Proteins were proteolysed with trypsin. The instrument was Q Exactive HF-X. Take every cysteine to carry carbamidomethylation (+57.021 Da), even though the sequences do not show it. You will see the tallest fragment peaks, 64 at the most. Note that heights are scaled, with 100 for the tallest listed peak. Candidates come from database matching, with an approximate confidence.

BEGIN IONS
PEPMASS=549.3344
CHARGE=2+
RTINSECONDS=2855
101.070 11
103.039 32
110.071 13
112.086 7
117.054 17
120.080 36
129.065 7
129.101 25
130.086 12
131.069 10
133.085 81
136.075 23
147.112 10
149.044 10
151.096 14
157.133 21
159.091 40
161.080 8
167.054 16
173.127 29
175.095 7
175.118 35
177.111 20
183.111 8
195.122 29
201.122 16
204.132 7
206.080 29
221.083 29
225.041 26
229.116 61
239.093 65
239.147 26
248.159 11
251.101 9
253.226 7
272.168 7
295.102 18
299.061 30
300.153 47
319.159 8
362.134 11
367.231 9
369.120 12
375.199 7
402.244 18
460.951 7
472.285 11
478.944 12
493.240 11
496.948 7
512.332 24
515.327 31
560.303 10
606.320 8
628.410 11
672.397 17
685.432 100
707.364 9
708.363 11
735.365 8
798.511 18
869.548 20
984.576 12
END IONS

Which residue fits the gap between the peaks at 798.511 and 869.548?
Between the peaks lies a gap of 71.037, matching alanine (A), for which the residue mass is 71.037.

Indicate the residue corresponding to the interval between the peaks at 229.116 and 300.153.
Peak-to-peak difference 71.037; matches alanine (A), residue mass 71.037.

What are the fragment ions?
y1+ +R (175.118); y4+ +GVA (402.244); y5+ +I (515.327); y6+ +L (628.410); y7+ +G (685.432); y8+ +I (798.511); y9+ +A (869.548); y10+ +D (984.576); b2+ +LD (229.116); b3+ +A (300.153); a2+ (201.122); imm. R-NH3 (112.086)

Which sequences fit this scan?
LDAIGLIGVAR 0.90

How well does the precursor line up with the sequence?
The error is -5.6 ppm relative to the theoretical m/z of 549.3375.

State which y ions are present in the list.
y1, y4, y5, y6, y7, y8, y9 and y10.